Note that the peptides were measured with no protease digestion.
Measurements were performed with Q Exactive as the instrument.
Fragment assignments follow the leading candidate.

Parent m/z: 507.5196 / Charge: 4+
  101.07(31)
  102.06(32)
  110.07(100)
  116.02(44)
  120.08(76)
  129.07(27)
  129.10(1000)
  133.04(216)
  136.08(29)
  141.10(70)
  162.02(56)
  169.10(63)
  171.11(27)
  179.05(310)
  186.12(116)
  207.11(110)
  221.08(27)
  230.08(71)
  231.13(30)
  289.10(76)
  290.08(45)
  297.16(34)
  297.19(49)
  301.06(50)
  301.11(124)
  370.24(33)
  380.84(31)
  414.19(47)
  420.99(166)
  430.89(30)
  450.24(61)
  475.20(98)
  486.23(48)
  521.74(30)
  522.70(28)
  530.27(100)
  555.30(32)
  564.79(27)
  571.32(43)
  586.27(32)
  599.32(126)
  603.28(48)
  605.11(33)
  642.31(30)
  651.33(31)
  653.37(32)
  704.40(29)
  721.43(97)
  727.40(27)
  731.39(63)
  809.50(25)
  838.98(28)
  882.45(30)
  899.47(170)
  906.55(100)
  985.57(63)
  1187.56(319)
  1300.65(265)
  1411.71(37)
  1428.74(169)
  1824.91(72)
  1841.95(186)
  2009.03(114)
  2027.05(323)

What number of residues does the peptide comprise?
19 amino acid residues.

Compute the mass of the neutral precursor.
Applying (m/z − 1.00728) × 4 yields 2026.049 Da.

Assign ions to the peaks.
179.05: y1; 475.20: y4; 603.28: y5; 731.39: y6; 899.47: y8; 450.24: y8 2+; 1187.56: y11; 1300.65: y12; 1428.74: y13; 1841.95: y17; 186.12: b2; 486.23: b5; 599.32: b6; 727.40: b7; 564.79: b11 2+; 289.10: y2-H2O; 290.08: y2-NH3; 586.27: y5-NH3; 882.45: y8-NH3; 521.74: y9-NH3 2+; 642.31: y12-NH3 2+; 1411.71: y13-NH3; 1824.91: y17-NH3; 169.10: b2-NH3; 571.32: a6; 2027.05: p; 297.16: internal PAQ; 297.19: internal PAK; 301.11: internal NDA; 370.24: internal KIGA; 101.07: immonium Q; 133.04: immonium C(cam)

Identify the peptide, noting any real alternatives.
#1 GKNDAIKIGAC[Carbamidomethyl]PAKKPAQC[Carbamidomethyl], probability 99%

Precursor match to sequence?
Compared with the calculated m/z (507.5186), the error amounts to +2.0 ppm.

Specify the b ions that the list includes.
b2, b5, b6, b7 and b11.

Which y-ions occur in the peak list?
y1, y4, y5, y6, y8, y11, y12, y13 and y17.